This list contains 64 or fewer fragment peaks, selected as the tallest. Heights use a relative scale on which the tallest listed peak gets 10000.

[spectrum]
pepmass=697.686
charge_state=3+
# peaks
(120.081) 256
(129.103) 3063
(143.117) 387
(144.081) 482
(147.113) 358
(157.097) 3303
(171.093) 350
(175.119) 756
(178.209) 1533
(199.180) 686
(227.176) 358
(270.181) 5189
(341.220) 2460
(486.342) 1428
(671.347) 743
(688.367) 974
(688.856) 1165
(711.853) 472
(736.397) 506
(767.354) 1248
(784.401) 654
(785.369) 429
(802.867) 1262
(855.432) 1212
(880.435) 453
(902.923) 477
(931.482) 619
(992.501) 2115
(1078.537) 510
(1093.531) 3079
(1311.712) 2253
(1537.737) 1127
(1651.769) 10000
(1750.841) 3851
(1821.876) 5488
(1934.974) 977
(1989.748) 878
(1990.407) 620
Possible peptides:
1. (carb)-LLAVNDTDITHATHEQAAK	85%
Modifications: carbamylation on the N-terminus; Calculated monoisotopic mass: 2090.0392 Da; Explained intensity: 71%; Backbone bonds with an ion: 11 of 18; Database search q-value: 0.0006; Source protein: Disks large 1 tumor suppressor protein isoform X1 (LOC113497791, A0A7E5VYW9); Order not fixed by the main ion series: T7-I9, T13-A18
Interpreted peaks: 147.113 (y1) | 784.401 (y7) | 855.432 (y8) | 992.501 (y9) | 1093.531 (y10) | 711.853 (y13++) | 1537.737 (y14) | 1651.769 (y15) | 1750.841 (y16) | 1821.876 (y17) | 1934.974 (y18) | 157.097 (b1) | 270.181 (b2) | 341.220 (b3) | 902.923 (y17-NH3++) | 129.103 (a1)

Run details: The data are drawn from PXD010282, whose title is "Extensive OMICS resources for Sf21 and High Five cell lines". Organisms in this study: Spodoptera frugiperda and Trichoplusia ni. Sample conditions: strain: High Five; material: cells; extract: tryptic peptides, high pH reversed-phase prefractionated; method: MaxQuant Andromeda peak list, HCD FTMS. Digest: trypsin. These are deconvoluted peaks, so an ion of higher charge, the precursor included, can appear at its 1+ m/z.